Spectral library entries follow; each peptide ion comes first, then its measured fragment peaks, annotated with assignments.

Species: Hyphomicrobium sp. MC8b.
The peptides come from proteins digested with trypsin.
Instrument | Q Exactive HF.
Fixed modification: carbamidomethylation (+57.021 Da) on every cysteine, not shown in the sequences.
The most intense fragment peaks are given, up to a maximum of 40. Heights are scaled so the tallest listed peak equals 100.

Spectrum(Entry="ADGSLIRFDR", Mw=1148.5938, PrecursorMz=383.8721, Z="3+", m_z=[84.08, 86.10, 88.04, 99.06, 110.07, 112.09, 115.09, 116.07, 120.08, 129.10, 130.09, 141.07, 145.06, 158.09, 159.08, 173.06, 173.13, 175.12, 187.07, 199.18, 209.09, 240.13, 242.08, 258.14, 260.09, 410.25, 437.22, 453.76, 482.27, 530.78, 533.28, 539.79, 576.29, 646.37, 689.38, 690.37, 789.43, 802.45, 807.43, 904.45], relInt=[12, 100, 4, 7, 8, 22, 19, 6, 15, 13, 7, 55, 8, 11, 17, 5, 12, 80, 14, 10, 7, 14, 4, 7, 10, 7, 14, 7, 43, 4, 7, 10, 20, 8, 24, 8, 10, 7, 7, 4], annotation=["", "immonium L/I", "immonium D", "", "", "immonium R-NH3", "", "", "immonium F", "", "", "", "GS internal", "y1-NH3+", "a2+", "", "", "y1+", "b2+", "", "", "GSL-H2O internal", "DGS-H2O internal", "GSL internal", "DGS internal", "y6++", "y3+", "y7++", "y8++", "y9-H2O++", "", "y9++", "y4-NH3+", "", "y5-NH3+", "", "", "y6-NH3+", "", ""])
Assignment confidence: 99%

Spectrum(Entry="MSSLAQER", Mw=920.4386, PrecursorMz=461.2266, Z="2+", m_z=[70.07, 72.08, 84.04, 84.08, 86.10, 91.06, 104.05, 104.05, 110.07, 129.07, 129.10, 130.09, 146.06, 147.11, 155.12, 158.09, 167.06, 169.13, 173.13, 175.12, 191.08, 201.12, 213.57, 213.59, 219.08, 244.17, 260.20, 288.10, 296.19, 347.23, 359.03, 362.71, 429.09, 432.22, 503.26, 616.34, 627.35, 703.37, 724.41, 790.40], relInt=[61, 35, 8, 44, 98, 18, 7, 100, 26, 7, 60, 30, 43, 65, 6, 9, 15, 17, 29, 38, 39, 20, 8, 9, 8, 8, 40, 22, 6, 24, 87, 8, 18, 9, 49, 17, 8, 41, 10, 31], annotation=["", "", "immonium E-H2O", "", "immonium L/I", "", "", "immonium M", "", "", "", "", "", "", "", "y1-NH3+", "", "", "", "y1+", "a2+", "", "", "", "b2+", "", "", "b3-H2O+", "", "", "", "", "", "y3+", "y4+", "y5+", "", "y6+", "", "y7+"])
Assignment confidence: 99%

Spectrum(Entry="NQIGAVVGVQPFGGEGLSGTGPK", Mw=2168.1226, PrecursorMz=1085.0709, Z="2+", m_z=[226.08, 228.13, 242.15, 243.11, 297.16, 301.19, 313.22, 327.20, 356.19, 396.19, 450.20, 459.25, 467.23, 484.25, 538.30, 546.29, 549.27, 566.29, 583.32, 716.40, 722.38, 902.46, 959.48, 960.47, 1106.55, 1185.60, 1186.59, 1203.60, 1313.64, 1314.64, 1331.65, 1430.71, 1470.71, 1487.75, 1489.74, 1586.81, 1588.79, 1685.86, 1813.95, 1814.93], relInt=[15, 6, 6, 67, 5, 11, 6, 6, 26, 12, 12, 5, 12, 14, 6, 24, 12, 13, 6, 23, 6, 6, 27, 15, 6, 6, 11, 100, 10, 42, 12, 5, 6, 47, 16, 27, 6, 6, 6, 13], annotation=["b2-NH3+", "VQ internal", "QI internal", "b2+", "", "y3+", "", "GAVV internal", "b3+", "b4-NH3+", "", "y5+", "b5-NH3+", "b5+", "", "y6+", "", "b6-NH3+", "b6+", "y8+", "b8-NH3+", "y10+", "y11+", "", "y12+", "y13-H2O+", "", "y13+", "y14-H2O+", "y14-NH3+", "y14+", "y15+", "y16-NH3+", "y16+", "", "y17+", "", "y18+", "y20+", ""])
Assignment confidence: 99%

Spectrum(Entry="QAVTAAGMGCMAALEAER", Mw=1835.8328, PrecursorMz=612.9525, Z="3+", m_z=[129.10, 133.04, 136.08, 147.11, 155.08, 157.13, 158.09, 175.12, 185.13, 200.10, 215.14, 226.12, 243.13, 254.15, 255.15, 272.17, 299.17, 329.19, 358.17, 365.18, 375.20, 436.22, 486.23, 486.31, 504.24, 581.31, 582.29, 590.80, 599.32, 617.33, 688.36, 738.31, 739.31, 751.34, 759.40, 890.44, 1050.47, 1093.49, 1107.50, 1240.56], relInt=[27, 25, 31, 12, 16, 32, 15, 71, 18, 14, 32, 12, 23, 13, 11, 15, 13, 13, 11, 22, 43, 13, 11, 13, 51, 25, 16, 16, 28, 52, 100, 19, 31, 12, 88, 48, 12, 13, 17, 12], annotation=["", "immonium C(cam)", "", "", "", "AL-CO internal", "y1-NH3+", "y1+", "AL internal", "b2+", "LE-CO internal", "", "LE internal", "", "", "", "b3+", "", "y3-NH3+", "", "y3+", "", "y4-H2O+", "", "y4+", "b7-H2O+", "b7-NH3+", "", "b7+", "y5+", "y6+", "", "", "", "y7+", "y8+", "y9+", "", "y10+", ""])
Assignment confidence: 99%

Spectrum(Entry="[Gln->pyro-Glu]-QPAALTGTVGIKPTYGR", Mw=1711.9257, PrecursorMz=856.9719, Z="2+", m_z=[129.10, 136.08, 175.12, 212.66, 215.14, 232.14, 252.13, 276.17, 280.13, 283.11, 306.14, 311.10, 323.17, 351.17, 395.20, 424.19, 436.25, 464.25, 511.29, 547.29, 565.30, 593.30, 625.35, 687.35, 689.39, 705.35, 721.40, 817.46, 818.45, 834.48, 891.50, 930.54, 990.58, 1001.57, 1091.62, 1100.62, 1148.64, 1232.67, 1249.69, 1362.76], relInt=[27, 20, 17, 13, 12, 11, 48, 50, 15, 4, 5, 4, 42, 100, 4, 13, 11, 28, 5, 9, 30, 63, 6, 5, 15, 5, 33, 11, 4, 6, 62, 5, 32, 16, 18, 4, 65, 6, 70, 16], annotation=["", "immonium Y", "y1+", "", "LT internal", "y2+", "a3+", "", "b3+", "", "", "", "a4+", "b4+", "y3+", "", "a5+", "b5+", "PAALTG internal", "b6-H2O+", "b6+", "y5+", "y12++", "", "", "b8-H2O+", "y6+", "y7-NH3+", "", "y7+", "y8+", "", "y9+", "", "y10+", "", "y11+", "y12-NH3+", "y12+", "y13+"])
Assignment confidence: 99%